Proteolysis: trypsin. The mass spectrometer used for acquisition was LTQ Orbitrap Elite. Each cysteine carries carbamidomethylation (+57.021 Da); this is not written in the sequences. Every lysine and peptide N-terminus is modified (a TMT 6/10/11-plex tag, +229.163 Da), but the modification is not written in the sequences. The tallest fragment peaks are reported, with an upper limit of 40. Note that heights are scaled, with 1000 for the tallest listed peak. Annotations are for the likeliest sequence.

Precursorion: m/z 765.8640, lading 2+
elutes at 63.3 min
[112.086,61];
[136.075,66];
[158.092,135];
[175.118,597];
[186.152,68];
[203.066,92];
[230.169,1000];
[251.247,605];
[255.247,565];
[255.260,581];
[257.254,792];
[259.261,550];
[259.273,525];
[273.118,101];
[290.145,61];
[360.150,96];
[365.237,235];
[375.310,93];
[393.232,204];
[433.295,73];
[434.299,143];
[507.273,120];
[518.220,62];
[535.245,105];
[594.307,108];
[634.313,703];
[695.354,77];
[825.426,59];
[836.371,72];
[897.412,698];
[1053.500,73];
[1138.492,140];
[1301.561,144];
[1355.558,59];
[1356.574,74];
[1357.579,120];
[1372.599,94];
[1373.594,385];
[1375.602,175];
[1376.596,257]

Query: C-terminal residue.
Arginine, symbol R.

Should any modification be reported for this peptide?
None.

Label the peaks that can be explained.
y1+ at 175.12 | y2+ at 290.15 | y5+ at 535.25 | y6+ at 634.31 | y8+ at 836.37 | y11+ at 1138.49 | b1+ at 393.23 | b2+ at 507.27 | b3+ at 594.31 | b4+ at 695.35 | b6+ at 897.41 | b8+ at 1053.50 | y1-NH3+ at 158.09 | y2-NH3+ at 273.12 | y3-NH3+ at 360.15 | y5-NH3+ at 518.22 | a1+ at 365.24 | imm(R-NH3) at 112.09 | imm(Y) at 136.08 | whole tag at 230.17

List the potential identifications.
YNSTSDVGTSDR - 99%

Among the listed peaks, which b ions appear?
b1, b2, b3, b4, b6 and b8.

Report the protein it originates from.
Protein phosphatase 1 regulatory subunit 12B (MGAL_10B027054, A0A8B6GLS2), residues 913 to 924.

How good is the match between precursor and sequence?
The calculated value is m/z 765.8653, and the resulting error is -1.7 ppm.